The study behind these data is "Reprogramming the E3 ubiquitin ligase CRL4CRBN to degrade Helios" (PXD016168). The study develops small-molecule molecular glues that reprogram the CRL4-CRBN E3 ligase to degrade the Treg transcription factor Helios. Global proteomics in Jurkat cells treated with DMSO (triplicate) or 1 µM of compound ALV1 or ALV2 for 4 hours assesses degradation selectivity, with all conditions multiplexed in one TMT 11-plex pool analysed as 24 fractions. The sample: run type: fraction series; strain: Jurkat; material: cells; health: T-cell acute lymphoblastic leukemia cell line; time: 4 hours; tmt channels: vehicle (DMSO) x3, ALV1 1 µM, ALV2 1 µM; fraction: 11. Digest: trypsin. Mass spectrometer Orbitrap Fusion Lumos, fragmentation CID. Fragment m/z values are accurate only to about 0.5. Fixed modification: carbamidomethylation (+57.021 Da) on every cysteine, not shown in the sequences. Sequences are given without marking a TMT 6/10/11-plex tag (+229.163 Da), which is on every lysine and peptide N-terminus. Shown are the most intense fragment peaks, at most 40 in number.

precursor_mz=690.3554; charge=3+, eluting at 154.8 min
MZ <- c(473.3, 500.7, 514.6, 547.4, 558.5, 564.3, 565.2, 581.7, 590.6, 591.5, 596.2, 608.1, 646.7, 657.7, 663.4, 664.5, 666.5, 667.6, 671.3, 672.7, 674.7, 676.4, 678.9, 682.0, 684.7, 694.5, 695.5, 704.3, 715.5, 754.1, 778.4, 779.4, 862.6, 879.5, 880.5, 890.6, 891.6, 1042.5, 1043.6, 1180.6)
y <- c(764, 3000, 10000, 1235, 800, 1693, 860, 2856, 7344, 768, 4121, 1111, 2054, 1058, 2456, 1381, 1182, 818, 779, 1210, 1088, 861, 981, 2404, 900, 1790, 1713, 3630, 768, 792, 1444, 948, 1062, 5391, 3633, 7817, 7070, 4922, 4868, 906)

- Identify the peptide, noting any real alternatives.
  1. IFGFPVHYTDVSNMGR (confident)

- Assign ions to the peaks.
  m/z 514.6: b7^2
m/z 890.6: b6
m/z 590.6: y10^2
m/z 879.5: y8
m/z 1042.5: y9
m/z 596.2: b8^2
m/z 880.5: y8 13C
m/z 704.3: b10^2
m/z 663.4: y6
m/z 646.7: b9^2
m/z 694.5: b4
m/z 564.3: y5
m/z 778.4: y7
m/z 664.5: y6 13C
m/z 547.4: b3
m/z 666.5: a4
m/z 862.6: a6
m/z 779.4: y7 13C
m/z 684.7: precursor-H2O^3
m/z 676.4: b4-H2O
m/z 473.3: b2-NH3

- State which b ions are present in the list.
  b3, b4, b6, b7, b8, b9 and b10.